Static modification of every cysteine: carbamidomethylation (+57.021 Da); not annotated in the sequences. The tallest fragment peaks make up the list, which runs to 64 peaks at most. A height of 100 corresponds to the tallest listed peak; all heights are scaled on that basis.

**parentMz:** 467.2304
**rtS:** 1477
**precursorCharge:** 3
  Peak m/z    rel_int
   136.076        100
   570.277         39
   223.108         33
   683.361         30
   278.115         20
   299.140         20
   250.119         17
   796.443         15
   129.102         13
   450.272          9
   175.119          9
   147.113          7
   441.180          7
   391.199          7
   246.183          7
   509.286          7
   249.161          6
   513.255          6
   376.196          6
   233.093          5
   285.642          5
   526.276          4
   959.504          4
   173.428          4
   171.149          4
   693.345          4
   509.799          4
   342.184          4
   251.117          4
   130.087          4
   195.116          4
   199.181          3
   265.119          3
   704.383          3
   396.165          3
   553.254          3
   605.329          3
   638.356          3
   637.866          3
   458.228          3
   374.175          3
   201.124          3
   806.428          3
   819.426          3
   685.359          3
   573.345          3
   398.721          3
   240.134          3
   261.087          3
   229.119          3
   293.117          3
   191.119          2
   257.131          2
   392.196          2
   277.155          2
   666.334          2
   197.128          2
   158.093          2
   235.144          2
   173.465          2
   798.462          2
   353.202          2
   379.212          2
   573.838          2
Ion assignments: {"y1": 175.119, "y3": 376.196, "y4": 513.255, "y4++": 257.131, "y5": 570.277, "y5++": 285.642, "y6": 683.361, "y6++": 342.184, "y7": 796.443, "y8": 959.504, "b3": 441.180, "y1-NH3": 158.093, "y5-NH3": 553.254, "y6-NH3": 666.334, "a2": 299.140, "internal YL-CO": 249.161, "internal YN-CO": 250.119, "internal YL": 277.155, "internal YN": 278.115, "internal NYL": 391.199, "internal GHNS": 396.165, "imm. Y": 136.076}
Sequences that fit:
1) YYNYLIGHNSR (confidence 95%)
2) YNYYLIGHNSR (confidence 5%)
The peaks leave doubt about the order of one residue pair.
Calculated monoisotopic mass: 1398.6680 Da
Bonds covered: 7 of 10
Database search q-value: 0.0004
Taxon: Fusobacterium nucleatum
Residues the ladder does not order: Y1-N3, N9-S10

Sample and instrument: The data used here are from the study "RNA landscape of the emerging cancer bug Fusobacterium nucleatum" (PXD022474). Sample organism: Fusobacterium nucleatum subsp. nucleatum ATCC 23726. The sample: strain: ATCC 23726. Peptides were generated by digestion with trypsin. Spectra from Orbitrap Fusion, fragmentation method HCD.